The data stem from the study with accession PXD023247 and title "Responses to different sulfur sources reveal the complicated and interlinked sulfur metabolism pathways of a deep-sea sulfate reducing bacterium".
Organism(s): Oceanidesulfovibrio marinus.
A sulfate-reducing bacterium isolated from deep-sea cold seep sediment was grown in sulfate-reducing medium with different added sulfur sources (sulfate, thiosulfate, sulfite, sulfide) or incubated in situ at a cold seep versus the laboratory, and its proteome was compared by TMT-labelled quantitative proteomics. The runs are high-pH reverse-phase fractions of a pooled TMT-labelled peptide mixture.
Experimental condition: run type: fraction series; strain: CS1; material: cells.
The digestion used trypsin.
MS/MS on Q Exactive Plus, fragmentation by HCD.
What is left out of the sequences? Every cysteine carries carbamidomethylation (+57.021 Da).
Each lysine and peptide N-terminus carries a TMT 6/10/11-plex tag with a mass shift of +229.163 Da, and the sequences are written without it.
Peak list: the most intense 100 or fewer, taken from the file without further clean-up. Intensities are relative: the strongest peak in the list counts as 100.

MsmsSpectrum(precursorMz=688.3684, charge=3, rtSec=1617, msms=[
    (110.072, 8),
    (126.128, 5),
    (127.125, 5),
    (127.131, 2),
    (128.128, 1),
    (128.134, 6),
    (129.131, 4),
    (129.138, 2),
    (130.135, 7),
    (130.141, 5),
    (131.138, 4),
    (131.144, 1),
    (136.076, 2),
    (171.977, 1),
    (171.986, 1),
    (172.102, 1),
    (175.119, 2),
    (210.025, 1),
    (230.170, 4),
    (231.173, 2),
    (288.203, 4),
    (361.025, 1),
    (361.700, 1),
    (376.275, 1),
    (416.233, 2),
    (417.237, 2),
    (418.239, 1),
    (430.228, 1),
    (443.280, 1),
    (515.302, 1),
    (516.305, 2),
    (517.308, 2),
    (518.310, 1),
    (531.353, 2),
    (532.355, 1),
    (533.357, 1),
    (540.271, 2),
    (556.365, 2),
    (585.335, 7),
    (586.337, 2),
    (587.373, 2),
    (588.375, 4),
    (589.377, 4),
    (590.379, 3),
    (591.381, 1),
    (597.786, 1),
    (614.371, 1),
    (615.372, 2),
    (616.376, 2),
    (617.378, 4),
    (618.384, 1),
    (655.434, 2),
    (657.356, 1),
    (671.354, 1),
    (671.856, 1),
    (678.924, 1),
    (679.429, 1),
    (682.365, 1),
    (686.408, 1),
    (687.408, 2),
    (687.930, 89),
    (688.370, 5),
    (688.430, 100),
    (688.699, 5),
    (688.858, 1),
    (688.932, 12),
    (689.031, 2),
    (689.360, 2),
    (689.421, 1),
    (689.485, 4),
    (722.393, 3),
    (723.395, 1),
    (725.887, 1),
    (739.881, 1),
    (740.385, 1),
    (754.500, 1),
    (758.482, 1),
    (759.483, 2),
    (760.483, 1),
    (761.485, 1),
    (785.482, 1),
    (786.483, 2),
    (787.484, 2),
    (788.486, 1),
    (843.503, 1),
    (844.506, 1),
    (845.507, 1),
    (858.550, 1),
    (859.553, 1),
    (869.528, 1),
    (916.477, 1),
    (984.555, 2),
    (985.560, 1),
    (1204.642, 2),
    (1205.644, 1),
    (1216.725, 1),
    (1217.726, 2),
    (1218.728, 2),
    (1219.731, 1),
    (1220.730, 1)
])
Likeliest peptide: GGVLVVDDYGHHPAEIR, 99%
Monoisotopic mass: 2062.0799 Da; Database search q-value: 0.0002; Taxon: Oceanidesulfovibrio marinus; Measured neutral mass: 2062.083 Da; Residues the ladder does not order: G1-V3, P13-E15
Annotation: 110.07: imm(H); 126.13: tag reporter; 127.13: tag reporter; 127.13: tag reporter; 128.13: tag reporter; 128.13: tag reporter; 129.13: tag reporter; 129.14: tag reporter; 130.14: tag reporter; 130.14: tag reporter; 131.14: tag reporter; 131.14: tag reporter; 136.08: imm(Y); 175.12: y1; 230.17: whole tag; 231.17: whole tag isotope; 288.20: y2; 361.70: y6++; 430.23: y7++; 443.28: b3; 540.27: y9++; 556.37: b4; 585.34: y5; 586.34: y5 isotope; 597.79: y10++; 655.43: b5; 671.35: b11++; 671.86: b11++ isotope; 682.37: p-H2O+++; 688.37: p+++; 688.70: p+++ isotope; 689.03: p+++ 2nd isotope; 689.36: p+++ 3rd isotope; 722.39: y6; 723.40: y6 isotope; 739.88: b12++; 740.39: b12++ isotope; 754.50: b6; 869.53: b7; 916.48: y8; 984.56: b8; 985.56: b8 isotope; 1204.64: b10; 1205.64: b10 isotope